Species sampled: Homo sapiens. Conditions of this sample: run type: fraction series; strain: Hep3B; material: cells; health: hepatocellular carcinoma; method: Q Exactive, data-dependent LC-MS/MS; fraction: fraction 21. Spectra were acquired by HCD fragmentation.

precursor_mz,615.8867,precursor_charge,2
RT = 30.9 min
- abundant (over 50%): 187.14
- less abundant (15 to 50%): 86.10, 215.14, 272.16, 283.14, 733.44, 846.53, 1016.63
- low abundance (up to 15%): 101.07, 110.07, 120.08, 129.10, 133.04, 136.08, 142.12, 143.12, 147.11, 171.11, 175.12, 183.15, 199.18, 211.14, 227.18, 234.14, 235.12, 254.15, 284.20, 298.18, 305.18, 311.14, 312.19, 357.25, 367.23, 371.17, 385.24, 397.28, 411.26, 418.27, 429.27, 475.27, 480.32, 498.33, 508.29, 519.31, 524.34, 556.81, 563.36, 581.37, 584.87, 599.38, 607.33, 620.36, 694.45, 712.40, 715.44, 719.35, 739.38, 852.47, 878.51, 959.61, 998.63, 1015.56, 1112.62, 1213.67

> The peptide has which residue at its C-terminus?
That is lysine (K).

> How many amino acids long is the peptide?
It has 12 residues.

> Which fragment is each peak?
{"147.11": "y_1", "234.14": "y_2", "305.18": "y_3", "418.27": "y_4", "519.31": "y_5", "620.36": "y_6", "733.44": "y_7", "846.53": "y_8", "959.61": "y_9", "1016.63": "y_10", "215.14": "b_2", "272.16": "b_3", "385.24": "b_4", "498.33": "b_5", "129.10": "y_1-H2O", "998.63": "y_10-H2O", "254.15": "b_3-H2O", "694.45": "b_7-H2O", "187.14": "a_2", "357.25": "a_4", "143.12": "int(IG-CO)", "171.11": "int(IG)", "199.18": "int(IL-CO)", "227.18": "int(IL)", "284.20": "int(IGI)", "397.28": "int(IGIL)", "429.27": "int(LITT)", "86.10": "L/I immonium"}

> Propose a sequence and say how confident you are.
TIGILITTIASK - almost certain
Probably co-isolated: YFLPITPHYVTQVIR/3 at m/z 616.34, with y_1 175.12, b_2 311.14, y_6 715.44, y_7 878.51, y_9 1112.62, y_10 1213.67